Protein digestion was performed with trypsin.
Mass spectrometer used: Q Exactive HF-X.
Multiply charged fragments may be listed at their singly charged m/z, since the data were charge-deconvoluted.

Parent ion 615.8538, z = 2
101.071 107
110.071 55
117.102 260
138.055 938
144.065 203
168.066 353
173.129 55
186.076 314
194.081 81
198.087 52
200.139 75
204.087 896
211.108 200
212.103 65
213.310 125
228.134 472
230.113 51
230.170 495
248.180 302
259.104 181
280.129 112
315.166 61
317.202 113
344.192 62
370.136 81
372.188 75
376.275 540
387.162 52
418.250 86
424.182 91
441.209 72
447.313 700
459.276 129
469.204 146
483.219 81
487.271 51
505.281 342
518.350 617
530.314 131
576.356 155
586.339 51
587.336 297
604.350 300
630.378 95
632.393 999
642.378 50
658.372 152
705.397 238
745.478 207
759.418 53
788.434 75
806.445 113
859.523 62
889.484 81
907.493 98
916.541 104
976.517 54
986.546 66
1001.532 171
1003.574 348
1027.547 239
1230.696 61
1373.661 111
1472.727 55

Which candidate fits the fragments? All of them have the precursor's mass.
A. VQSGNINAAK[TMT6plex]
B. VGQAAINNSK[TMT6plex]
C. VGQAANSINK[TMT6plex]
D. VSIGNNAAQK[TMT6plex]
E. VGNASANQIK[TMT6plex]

VQSGNINAAK[TMT6plex], candidate A. A count of matched b and y ions gives 11 for A, 1 for B, 1 for C, 1 for D and 1 for E.

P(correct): 99%
Peak labels: 101.071 -> immonium Q, 200.139 -> a2+, 211.108 -> b2-NH3+, 228.134 -> b2+, 230.170 -> intact tag, 259.104 -> internal SGN, 315.166 -> b3+, 344.192 -> a4+, 372.188 -> b4+, 376.275 -> y1+, 387.162 -> internal QSGN, 447.313 -> y2+, 469.204 -> b5-NH3+, 518.350 -> y3+, 632.393 -> y4+, 745.478 -> y5+, 859.523 -> y6+, 916.541 -> y7+, 986.546 -> y8-NH3+, 1003.574 -> y8+, 1230.696 -> parent+